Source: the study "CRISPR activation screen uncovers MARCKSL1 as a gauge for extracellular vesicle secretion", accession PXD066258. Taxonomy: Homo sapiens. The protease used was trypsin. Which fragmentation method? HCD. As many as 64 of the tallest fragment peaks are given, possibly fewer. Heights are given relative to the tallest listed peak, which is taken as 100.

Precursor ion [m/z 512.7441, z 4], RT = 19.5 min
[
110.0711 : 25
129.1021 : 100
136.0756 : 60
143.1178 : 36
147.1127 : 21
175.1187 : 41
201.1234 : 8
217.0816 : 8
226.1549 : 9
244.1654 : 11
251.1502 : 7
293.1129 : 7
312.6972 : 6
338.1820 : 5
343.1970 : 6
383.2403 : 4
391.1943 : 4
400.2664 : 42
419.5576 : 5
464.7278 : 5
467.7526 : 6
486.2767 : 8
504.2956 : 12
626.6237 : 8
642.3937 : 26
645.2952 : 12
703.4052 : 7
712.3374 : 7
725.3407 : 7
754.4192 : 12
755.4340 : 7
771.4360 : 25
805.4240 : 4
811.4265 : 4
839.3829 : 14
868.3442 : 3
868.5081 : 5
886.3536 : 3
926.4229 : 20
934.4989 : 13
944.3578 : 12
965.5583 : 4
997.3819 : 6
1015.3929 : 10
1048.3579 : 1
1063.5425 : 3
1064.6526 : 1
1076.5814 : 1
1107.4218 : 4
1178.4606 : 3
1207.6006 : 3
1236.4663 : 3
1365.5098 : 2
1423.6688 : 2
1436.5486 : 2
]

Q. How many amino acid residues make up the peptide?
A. Residues: 18.

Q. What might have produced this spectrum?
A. VASETHSEGSEYEELPKR, 0.99

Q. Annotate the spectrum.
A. 136.0756 is Y immonium, 400.2664 is y3, 175.1187 is y1, 143.1178 is a2, 642.3937 is y5, 110.0711 is H immonium, 771.4360 is y6, 934.4989 is y7, 226.1549 is internal-PK, 626.6237 is y16+++, 217.0816 is internal-SE, 293.1129 is internal-EY, 312.6972 is y5-H2O++, 467.7526 is y7++, 383.2403 is y3-NH3, 1207.6006 is y10, 1063.5425 is y8, 1423.6688 is y12

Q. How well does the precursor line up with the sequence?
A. With a calculated m/z of 512.7446, the error comes to -1.0 ppm.

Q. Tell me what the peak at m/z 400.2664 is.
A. It is y3 at m/z 400.2664: the last 3 residues (PKR), charge 1+.

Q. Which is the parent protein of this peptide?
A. Protein PRRC2B (PRRC2B, Q5JSZ5), residues 1130 to 1147.

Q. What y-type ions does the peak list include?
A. y1, y3, y5, y6, y7, y8, y10, y12 and y16.